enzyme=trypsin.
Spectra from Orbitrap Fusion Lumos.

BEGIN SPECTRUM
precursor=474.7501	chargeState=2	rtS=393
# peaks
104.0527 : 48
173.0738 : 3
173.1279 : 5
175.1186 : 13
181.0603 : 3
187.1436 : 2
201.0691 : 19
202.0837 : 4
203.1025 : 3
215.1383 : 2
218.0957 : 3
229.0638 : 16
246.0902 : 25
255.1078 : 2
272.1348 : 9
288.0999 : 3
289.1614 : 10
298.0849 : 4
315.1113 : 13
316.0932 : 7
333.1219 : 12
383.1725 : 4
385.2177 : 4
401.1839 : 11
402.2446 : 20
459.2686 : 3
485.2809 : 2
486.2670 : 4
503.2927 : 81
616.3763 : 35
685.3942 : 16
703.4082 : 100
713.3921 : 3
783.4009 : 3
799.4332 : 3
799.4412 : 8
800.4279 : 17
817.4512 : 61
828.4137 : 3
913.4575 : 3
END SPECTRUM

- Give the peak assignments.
  - immonium M, 104.0527
- y1, 175.1186
- int. LT-CO, 187.1436
- int. NS, 202.0837
- int. LT, 215.1383
- a2, 218.0957
- b2-NH3, 229.0638
- b2, 246.0902
- y2-NH3, 272.1348
- y2, 289.1614
- b3-H2O, 315.1113
- b3-NH3, 316.0932
- b3, 333.1219
- y3-NH3, 385.2177
- y3, 402.2446
- y4-H2O, 485.2809
- y4-NH3, 486.2670
- y4, 503.2927
- y5, 616.3763
- y6-H2O, 685.3942
- y6, 703.4082
- y7-H2O, 799.4412
- y7-NH3, 800.4279
- y7, 817.4512

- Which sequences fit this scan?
  MNSLTLNR
Assignment confidence: confident

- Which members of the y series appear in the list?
  y1, y2, y3, y4, y5, y6 and y7.